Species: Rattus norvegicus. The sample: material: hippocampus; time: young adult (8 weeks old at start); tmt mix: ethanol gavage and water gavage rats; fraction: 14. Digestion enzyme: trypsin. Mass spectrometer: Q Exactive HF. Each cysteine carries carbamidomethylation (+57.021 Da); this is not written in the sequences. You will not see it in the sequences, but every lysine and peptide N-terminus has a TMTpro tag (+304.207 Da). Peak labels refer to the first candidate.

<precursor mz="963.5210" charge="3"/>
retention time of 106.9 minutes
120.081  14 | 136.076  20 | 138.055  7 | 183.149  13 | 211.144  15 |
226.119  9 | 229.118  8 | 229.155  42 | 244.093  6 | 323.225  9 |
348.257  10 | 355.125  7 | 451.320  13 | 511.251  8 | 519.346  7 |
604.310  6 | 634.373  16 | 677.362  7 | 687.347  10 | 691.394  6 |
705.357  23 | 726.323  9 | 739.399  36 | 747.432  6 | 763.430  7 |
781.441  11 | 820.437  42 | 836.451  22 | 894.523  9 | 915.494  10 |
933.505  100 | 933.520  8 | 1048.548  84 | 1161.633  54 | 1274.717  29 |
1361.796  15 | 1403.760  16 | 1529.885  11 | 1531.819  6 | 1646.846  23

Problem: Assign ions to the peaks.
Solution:
- 229.16: y2 +PL
- 739.40: y7
- 836.45: y8 +P
- 933.51: y9 +P
- 519.35: b2 +TL
- 634.37: b3 +D
- 691.39: b4 +G
- 820.44: b5 +E
- 933.52: b6 +L
- 1048.55: b7 +D
- 1161.63: b8 +L
- 1274.72: b9 +L
- 1403.76: b10 +E
- 1531.82: b11 +Q
- 1646.85: b12 +D
- 211.14: y2-H2O
- 229.12: LD internal
- 244.09: QD internal
- 511.25: PPSQT internal
- 604.31: PPPPSQ internal

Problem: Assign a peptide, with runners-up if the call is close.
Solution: TLDGELDLLEQDPLVPPPPSQTPL - near certain

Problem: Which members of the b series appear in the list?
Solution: b2, b3, b4, b5, b6, b7, b8, b9, b10, b11 and b12.

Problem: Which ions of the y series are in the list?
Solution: y2, y7, y8 and y9.

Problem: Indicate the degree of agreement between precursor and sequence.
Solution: Error +0.7 ppm vs. calculated m/z 963.5203.